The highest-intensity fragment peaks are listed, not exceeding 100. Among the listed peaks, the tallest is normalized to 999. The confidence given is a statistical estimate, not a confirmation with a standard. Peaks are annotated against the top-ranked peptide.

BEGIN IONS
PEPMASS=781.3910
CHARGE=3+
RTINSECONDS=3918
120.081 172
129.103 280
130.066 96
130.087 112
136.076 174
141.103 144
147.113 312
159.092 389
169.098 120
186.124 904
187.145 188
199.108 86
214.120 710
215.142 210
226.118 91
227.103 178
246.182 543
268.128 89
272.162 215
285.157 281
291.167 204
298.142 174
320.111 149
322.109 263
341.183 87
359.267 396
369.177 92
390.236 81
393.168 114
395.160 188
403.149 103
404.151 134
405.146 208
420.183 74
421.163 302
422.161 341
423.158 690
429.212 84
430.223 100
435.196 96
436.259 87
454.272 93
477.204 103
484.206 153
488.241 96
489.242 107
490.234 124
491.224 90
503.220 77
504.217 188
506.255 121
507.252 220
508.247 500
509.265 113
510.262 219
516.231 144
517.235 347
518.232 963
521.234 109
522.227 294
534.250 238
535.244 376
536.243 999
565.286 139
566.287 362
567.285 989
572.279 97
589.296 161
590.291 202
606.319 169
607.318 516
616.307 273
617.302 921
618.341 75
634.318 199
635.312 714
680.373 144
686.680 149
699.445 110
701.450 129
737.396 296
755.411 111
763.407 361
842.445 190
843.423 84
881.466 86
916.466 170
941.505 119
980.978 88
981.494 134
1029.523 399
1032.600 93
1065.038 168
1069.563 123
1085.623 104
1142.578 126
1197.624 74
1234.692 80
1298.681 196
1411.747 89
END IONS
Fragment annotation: 147.113 = y1 +K, 291.167 = y3 +GS, 390.236 = y4 +V, 618.341 = y6 +DL, 755.411 = y7 +H, 842.445 = y8 +S, 941.505 = y9 +V, 1069.563 = y10 +Q, 1197.624 = y11 +Q, 1298.681 = y12 +T, 1411.747 = y13 +L, 916.466 = y17++, 980.978 = y18++ +E, 1029.523 = y19++ +P, 686.680 = y19+++, 1065.038 = y20++ +A, 214.120 = b2 +NV, 285.157 = b3 +A, 129.103 = y1-H2O, 130.087 = y1-NH3, 737.396 = y7-H2O, 268.128 = b3-NH3, 635.312 = b7-H2O, 186.124 = a2, 298.142 = internal APE, 369.177 = internal APEA, 484.206 = internal PEAAD, 136.076 = immonium Y
Plausible peptides:
#1 NVAPEAADYLTQQVSHDLVGSK (near certain, 99%)
Modified residues: none
Chemical formula: C101H160N28O36
Monoisotopic mass: 2341.1550 Da
Mass error: -1.6 ppm
Share of listed intensity explained: 28%
Backbone bonds with an ion: 15 of 21
Taxon: Saccharomyces cerevisiae
Observed mass: 2341.151 Da
Order not shown by the fragments: N1-V2, A6-Y9, D17-L18, G20-S21

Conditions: The sample is from Saccharomyces cerevisiae. Sample conditions: material: mitochondria; method: Orbitrap Exploris 480, DDA positive mode. The digest was prepared with trypsin.